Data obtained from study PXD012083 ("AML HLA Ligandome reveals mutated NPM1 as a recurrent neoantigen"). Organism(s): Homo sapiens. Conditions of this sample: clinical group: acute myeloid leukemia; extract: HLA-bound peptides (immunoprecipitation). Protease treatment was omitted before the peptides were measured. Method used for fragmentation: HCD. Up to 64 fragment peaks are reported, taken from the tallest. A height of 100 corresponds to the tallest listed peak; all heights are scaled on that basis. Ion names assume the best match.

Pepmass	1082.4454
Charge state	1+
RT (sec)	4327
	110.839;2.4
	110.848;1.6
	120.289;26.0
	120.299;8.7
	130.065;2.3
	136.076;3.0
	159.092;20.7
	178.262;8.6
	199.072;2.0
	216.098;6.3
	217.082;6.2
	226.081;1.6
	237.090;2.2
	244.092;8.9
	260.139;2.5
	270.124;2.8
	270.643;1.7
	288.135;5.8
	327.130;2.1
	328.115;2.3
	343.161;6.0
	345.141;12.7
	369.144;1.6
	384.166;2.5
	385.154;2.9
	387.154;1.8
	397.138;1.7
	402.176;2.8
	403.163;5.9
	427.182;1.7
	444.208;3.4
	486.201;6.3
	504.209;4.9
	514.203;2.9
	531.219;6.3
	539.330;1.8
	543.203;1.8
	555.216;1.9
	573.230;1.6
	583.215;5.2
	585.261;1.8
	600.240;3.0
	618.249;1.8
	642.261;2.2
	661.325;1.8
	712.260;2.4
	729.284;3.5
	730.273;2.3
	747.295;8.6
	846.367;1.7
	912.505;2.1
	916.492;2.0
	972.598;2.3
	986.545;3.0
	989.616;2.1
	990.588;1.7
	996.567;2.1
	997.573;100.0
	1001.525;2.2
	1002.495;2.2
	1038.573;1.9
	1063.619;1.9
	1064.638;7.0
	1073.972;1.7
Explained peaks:
237.090,y2
217.082,b2
403.163,b3
504.209,b4
618.249,b5
747.295,b6
846.367,b7
486.201,b4-H2O
600.240,b5-H2O
729.284,b6-H2O
730.273,b6-NH3
159.092,imm. W
Peptide call: SEWTNEVSM (secure, 99%)
Theoretical neutral mass: 1081.4386 Da; Bonds covered: 6 of 8; Protein: Exostosin-2 (EXT2, Q93063); Protein positions: 584-592; Species: Homo sapiens; Observed mass: 1081.438 Da; Order not fixed by the main ion series: S1-E2, S8-M9